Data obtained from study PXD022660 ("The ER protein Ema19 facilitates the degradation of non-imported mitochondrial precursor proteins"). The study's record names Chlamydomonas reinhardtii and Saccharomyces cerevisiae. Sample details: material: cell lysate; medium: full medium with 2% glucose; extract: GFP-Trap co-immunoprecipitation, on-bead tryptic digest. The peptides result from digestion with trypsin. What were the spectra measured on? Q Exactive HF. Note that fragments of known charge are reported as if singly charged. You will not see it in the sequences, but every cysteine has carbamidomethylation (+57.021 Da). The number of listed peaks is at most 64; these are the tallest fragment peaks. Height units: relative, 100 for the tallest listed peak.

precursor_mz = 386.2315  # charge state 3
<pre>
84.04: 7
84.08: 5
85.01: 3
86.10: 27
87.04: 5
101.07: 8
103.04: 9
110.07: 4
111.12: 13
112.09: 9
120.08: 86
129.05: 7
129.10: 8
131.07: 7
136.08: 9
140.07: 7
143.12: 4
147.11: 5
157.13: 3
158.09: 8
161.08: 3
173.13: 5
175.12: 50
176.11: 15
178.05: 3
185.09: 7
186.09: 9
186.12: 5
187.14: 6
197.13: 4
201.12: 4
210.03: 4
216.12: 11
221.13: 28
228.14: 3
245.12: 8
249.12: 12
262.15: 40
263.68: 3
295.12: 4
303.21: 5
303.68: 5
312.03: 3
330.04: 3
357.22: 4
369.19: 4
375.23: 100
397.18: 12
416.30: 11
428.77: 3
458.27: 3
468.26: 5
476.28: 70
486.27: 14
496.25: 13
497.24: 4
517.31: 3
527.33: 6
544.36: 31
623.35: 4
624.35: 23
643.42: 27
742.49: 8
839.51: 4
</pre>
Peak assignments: 175.12 y1 | 303.21 y2 | 416.30 y3 | 544.36 y4 | 643.42 y5 | 742.49 y6 | 428.77 y7²⁺ | 158.09 y1-NH3 | 527.33 y4-NH3 | 839.51 y7-NH3 | 397.18 b4-H2O | 496.25 b5-H2O | 497.24 b5-NH3 | 101.07 a1 | 84.04 imm. Q-NH3 | 84.08 imm. K-NH3 | 86.10 imm. L/I | 112.09 imm. R-NH3
Rank 1: QTANVVQLKR
Reliability: very strong
Theoretical neutral mass: 1155.6724 Da | Error: +0.2 ppm | Explained intensity: 29% | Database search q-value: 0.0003 | Precursor neutral mass: 1155.673 Da